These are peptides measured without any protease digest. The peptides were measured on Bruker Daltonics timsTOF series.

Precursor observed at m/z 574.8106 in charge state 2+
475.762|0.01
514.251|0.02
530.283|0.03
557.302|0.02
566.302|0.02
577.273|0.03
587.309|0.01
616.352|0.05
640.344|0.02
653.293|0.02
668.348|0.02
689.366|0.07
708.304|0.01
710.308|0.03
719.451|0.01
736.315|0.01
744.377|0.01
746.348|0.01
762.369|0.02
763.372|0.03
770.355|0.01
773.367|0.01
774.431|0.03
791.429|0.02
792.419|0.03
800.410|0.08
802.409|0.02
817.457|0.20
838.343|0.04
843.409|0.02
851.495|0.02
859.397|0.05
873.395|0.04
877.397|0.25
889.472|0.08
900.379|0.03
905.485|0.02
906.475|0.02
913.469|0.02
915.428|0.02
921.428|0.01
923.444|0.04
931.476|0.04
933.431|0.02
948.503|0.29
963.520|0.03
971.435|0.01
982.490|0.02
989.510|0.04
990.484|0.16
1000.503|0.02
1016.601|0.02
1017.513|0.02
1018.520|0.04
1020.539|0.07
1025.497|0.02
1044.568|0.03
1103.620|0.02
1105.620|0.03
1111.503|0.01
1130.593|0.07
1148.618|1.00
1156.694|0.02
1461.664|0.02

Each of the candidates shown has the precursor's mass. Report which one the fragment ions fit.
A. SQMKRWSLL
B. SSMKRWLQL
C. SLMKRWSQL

The answer is SLMKRWSQL, option C. Match counts for b and y ions: 1 for A, 2 for B and 6 for C.

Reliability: firm
Fragment ions:
- 566.302: precursor-NH3++
- 616.352: b5
- 689.366: y5
- 817.457: y6
- 889.472: b7
- 931.476: y7-NH3
- 948.503: y7
- 989.510: a8
- 1000.503: b8-NH3
- 1017.513: b8
- 1044.568: y8-NH3
- 1148.618: precursor